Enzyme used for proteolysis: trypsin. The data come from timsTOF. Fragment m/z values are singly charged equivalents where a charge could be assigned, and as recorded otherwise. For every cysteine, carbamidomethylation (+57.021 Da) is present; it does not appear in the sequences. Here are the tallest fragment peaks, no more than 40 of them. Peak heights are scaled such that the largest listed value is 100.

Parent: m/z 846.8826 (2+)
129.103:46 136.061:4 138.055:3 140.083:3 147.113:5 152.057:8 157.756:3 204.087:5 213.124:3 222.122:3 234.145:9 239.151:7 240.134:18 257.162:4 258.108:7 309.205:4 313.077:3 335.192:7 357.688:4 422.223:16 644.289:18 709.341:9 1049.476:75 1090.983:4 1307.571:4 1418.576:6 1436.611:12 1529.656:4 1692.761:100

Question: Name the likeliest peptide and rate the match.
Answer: KQEEEPQDDTASTSK - 99%

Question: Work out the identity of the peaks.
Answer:
| m/z | ion |
|---|---|
| 129.103 | y1-H2O |
| 147.113 | y1 |
| 234.145 | y2 |
| 239.151 | b2-H2O |
| 240.134 | b2-NH3 |
| 257.162 | b2 |
| 258.108 | int(QE) |
| 335.192 | y3 |
| 422.223 | y4 |
| 644.289 | b5 |
| 709.341 | y7 |
| 1049.476 | y10 |
| 1307.571 | y12 |
| 1418.576 | y13-H2O |
| 1436.611 | y13 |
| 1692.761 | precursor |